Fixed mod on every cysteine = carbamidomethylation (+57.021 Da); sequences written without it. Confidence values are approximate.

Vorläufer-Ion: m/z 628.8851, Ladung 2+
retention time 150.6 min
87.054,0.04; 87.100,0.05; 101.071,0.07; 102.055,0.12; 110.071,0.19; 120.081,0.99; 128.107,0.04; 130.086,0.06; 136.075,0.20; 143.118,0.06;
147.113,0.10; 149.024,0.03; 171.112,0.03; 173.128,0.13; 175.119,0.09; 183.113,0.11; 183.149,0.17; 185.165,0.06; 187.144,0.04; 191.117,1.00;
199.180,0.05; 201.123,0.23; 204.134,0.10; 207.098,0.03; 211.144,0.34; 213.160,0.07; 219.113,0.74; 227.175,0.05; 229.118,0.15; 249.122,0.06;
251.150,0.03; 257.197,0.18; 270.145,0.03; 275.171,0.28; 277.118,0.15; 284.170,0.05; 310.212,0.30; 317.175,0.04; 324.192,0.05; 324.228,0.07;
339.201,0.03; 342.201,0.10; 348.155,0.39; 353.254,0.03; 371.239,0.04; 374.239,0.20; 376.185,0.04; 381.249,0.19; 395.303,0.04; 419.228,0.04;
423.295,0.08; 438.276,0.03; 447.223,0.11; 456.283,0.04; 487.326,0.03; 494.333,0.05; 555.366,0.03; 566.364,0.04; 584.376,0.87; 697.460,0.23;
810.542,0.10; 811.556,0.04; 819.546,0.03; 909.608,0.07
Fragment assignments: 102.06 = E immonium, 120.08 = F immonium, 130.09 = y1-NH3+, 143.12 = internal-VA-CO, 147.11 = y1+, 171.11 = internal-VA, 183.15 = internal-IP-CO, 185.17 = internal-VI-CO, 191.12 = a2+, 199.18 = internal-II-CO, 201.12 = internal-EV-CO, 204.13 = y2+, 211.14 = internal-IP, 213.16 = internal-VI, 219.11 = b2+, 227.18 = internal-II, 229.12 = internal-EV, 249.12 = internal-FE-CO, 275.17 = y3+, 277.12 = internal-FE, 310.21 = internal-PLV, 324.19 = internal-EVI-H2O, 324.23 = internal-IIP, 342.20 = internal-EVI, 348.16 = b3+, 374.24 = y4+, 376.19 = internal-FEV, 381.25 = internal-PLVA, 419.23 = a4+, 423.30 = internal-VIIP, 447.22 = b4+, 487.33 = y5+, 584.38 = y6+, 697.46 = y7+, 810.54 = y8+, 909.61 = y9+
ID: AFEVIIPLVAGK
Estimated confidence: almost certain
Molecular formula: C61H101N13O15 | Calculated mass: 1255.7540 Da | Precursor error: +1.3 ppm | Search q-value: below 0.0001 | From protein: Adenosine deaminase (A0A3Q0KEH2) | Position in protein: 62-73 | Measured neutral mass: 1255.756 Da | Order not fixed by the main ion series: A1-F2

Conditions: Taxon: Schistosoma mansoni. Conditions of this sample: material: male posterior third (back end); time: adult, 45 days after mouse infection; sex: male. Protease used: trypsin.